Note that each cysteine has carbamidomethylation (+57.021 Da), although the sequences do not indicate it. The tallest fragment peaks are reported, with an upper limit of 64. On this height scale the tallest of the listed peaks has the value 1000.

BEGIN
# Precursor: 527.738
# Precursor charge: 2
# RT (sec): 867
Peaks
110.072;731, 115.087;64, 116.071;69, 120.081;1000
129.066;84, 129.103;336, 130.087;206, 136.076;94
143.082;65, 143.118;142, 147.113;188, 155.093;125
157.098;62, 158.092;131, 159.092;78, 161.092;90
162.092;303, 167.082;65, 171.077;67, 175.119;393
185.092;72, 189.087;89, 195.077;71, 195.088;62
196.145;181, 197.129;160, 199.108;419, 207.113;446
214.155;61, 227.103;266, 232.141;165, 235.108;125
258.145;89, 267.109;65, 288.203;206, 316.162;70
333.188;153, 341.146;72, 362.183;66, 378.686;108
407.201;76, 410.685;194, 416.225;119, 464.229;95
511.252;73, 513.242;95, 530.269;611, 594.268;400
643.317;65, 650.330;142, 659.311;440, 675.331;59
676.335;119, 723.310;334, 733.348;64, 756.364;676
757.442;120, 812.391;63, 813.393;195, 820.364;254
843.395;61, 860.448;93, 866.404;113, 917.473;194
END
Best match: FSPENM(ox)TGR
Assignment confidence: 99%
Other possibilities: none
Calculated monoisotopic mass: 1053.4549 Da; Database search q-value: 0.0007; Organism: Mus musculus; Observed mass: 1053.461 Da
Matched peaks: 120.081 immonium F | 756.364 y7-CH4SO+ | 530.269 y5-CH4SO+ | 207.113 a2+ | 659.311 y6-CH4SO+ | 594.268 y5+ | 175.119 y1+ | 723.310 y6+ | 820.364 y7+ | 410.685 y7++ | 232.141 y2+ | 333.188 y3+ | 158.092 y1-NH3+ | 235.108 b2+ | 416.225 y4-CH4SO+ | 378.686 y7-CH4SO++ | 341.146 int. PEN | 316.162 y3-NH3+ | 843.395 y8-CH4SO+

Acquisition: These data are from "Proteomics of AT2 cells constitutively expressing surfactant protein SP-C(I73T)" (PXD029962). Sample from Mus musculus. Experimental condition: strain: C57BL/6J; material: isolated lung alveolar type 2 cells; genotype: wild type (WT/CreERT). Proteolytic enzyme: trypsin. MS2 spectra: HCD, acquired on Q Exactive HF.